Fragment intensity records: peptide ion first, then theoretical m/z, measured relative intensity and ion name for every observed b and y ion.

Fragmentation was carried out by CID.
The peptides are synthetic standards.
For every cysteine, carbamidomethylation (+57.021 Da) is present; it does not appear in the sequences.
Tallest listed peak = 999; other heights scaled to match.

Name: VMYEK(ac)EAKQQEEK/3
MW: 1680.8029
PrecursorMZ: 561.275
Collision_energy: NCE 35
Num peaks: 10
203.103 70 y3++
231.116 50 b2
430.727 20 y7++
533.257 20 y4
580.301 30 y9++
644.823 60 y10++
661.315 10 y5
703.835 10 b11++
726.354 999 y11++
791.875 140 y12++

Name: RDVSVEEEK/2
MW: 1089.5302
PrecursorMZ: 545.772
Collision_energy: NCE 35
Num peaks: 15
272.135 70 b2
276.155 230 y2
343.677 20 b6++
371.204 40 b3
405.198 90 y3
458.236 60 b4
534.241 40 y4
557.304 170 b5
633.309 20 y5
686.347 480 b6
720.341 40 y6
815.389 999 b7
819.409 70 y7
934.436 40 y8
944.432 500 b8

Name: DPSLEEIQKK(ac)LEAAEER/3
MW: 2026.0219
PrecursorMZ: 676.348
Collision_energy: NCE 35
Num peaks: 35
213.087 20 b2
288.143 10 y5++
300.119 40 b3
304.162 110 y2
352.664 20 y6++
409.206 40 y7++
413.203 100 b4
433.204 310 y3
494.259 30 y8++
504.241 539 y4
520.767 20 b9++
542.246 110 b5
558.306 140 y9++
575.278 669 y5
605.819 979 b10++
622.336 50 y10++
662.361 999 b11++
671.288 10 b6
704.321 949 y6
726.883 769 b12++
743.399 649 y12++
762.401 809 b13++
784.372 170 b7
797.920 450 b14++
807.920 250 y13++
817.405 220 y7
862.441 120 b15++
864.462 170 y14++
907.978 110 y15++
912.431 140 b8
926.962 110 b16++
987.511 40 y8
1040.526 60 b9
1210.631 80 b10
1323.715 30 b11

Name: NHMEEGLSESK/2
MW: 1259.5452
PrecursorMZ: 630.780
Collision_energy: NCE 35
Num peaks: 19
234.145 131 y2
252.109 421 b2
363.187 26 y3
383.150 131 b3
406.174 26 b7++
450.219 158 y4
505.229 53 y9++
512.192 79 b4
563.304 53 y5
573.758 342 y10++
620.325 158 y6
641.235 79 b5
749.368 158 y7
811.340 131 b7
878.410 394 y8
898.372 53 b8
1009.451 999 y9
1027.415 131 b9
1114.447 53 b10

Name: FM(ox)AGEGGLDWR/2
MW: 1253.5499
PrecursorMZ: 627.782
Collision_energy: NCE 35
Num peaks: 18
295.111 220 b2
361.198 539 y2
366.148 150 b3
423.170 40 b4
476.225 110 y3
552.212 190 b5
554.248 120 y10++
589.309 40 y4
609.234 90 b6
646.331 100 y5
666.255 30 b7
703.352 440 y6
779.339 60 b8
832.395 140 y7
889.416 350 y8
894.366 340 b9
960.453 999 y9
1080.446 20 b10

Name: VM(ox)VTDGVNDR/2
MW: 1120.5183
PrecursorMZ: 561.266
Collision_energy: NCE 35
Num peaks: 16
175.119 30 y1
247.111 250 b2
290.146 20 y2
346.180 190 b3
404.189 130 y3
447.227 70 b4
503.257 50 y4
511.732 160 y9++
619.276 20 b6
675.306 230 y6
718.344 50 b7
776.353 619 y7
832.387 10 b8
875.422 999 y8
947.414 20 b9
1022.457 10 y9